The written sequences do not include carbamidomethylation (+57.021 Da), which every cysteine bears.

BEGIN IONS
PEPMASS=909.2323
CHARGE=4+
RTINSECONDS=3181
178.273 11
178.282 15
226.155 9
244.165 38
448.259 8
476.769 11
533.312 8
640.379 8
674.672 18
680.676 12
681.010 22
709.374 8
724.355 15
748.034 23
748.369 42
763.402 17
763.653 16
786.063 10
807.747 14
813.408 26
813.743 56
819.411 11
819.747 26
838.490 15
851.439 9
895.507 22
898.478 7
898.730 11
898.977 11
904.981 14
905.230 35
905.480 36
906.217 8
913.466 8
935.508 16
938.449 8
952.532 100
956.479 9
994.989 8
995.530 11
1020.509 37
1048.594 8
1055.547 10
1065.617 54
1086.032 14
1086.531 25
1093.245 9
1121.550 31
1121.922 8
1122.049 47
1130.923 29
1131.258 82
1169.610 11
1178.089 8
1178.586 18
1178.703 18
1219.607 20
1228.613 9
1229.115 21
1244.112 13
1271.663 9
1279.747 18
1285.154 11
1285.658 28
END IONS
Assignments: 244.165 (y2+ +PK) | 838.490 (y7+) | 895.507 (y8+ +G) | 448.259 (y8++) | 952.532 (y9+ +G) | 476.769 (y9++) | 1065.617 (y10+ +L) | 533.312 (y10++) | 1178.703 (y11+ +L) | 1279.747 (y12+ +T) | 640.379 (y12++) | 956.479 (b17++) | 1020.509 (b18++ +Q) | 680.676 (b18+++) | 1086.032 (b19++ +M) | 724.355 (b19+++) | 1121.550 (b20++ +A) | 748.034 (b20+++) | 1178.089 (b21++ +L) | 1228.613 (b22++ +T) | 819.411 (b22+++) | 1285.154 (b23++ +L) | 1130.923 (b31+++) | 226.155 (y2-H2O+) | 935.508 (y9-NH3+) | 1048.594 (y10-NH3+) | 1219.607 (b22-H2O++) | 904.981 (parent-NH3++++) | 681.010 (b18+++ M+1) | 748.369 (b20+++ M+1) | 819.747 (b22+++ M+1) | 905.230 (parent-NH3++++ M+1) | 905.480 (parent-NH3++++ M+2) | 1086.531 (b19++ M+1) | 1122.049 (b20++ M+1) | 1131.258 (b31+++ M+1) | 1178.586 (b21++ M+1) | 1229.115 (b22++ M+1) | 1285.658 (b23++ M+1)
Best hit: HGLTLERRLEMTGVCASQMALTLLGGPNRLNPK 90%
PTMs: only the fixed ones; Chemical formula: C154H265N49O46S3; Intensity explained: 74%; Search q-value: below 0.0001; Observed mass: 3632.900 Da

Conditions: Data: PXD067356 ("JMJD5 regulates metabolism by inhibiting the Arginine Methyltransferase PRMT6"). Species listed for the study: Homo sapiens and Mus musculus. The study asks how the dioxygenase JMJD5 acts on its targets and identifies arginine hydroxylation of ISY1, which then inhibits PRMT6. These runs analyse ISY1 in the presence of wild-type or catalytically dead JMJD5, in triplicate, presumably to detect the JMJD5-dependent hydroxylation. Experimental condition: genotype: JMJD5 wild type. Digestion was done with trypsin. Instrument: Orbitrap Fusion Lumos (fragmentation by HCD).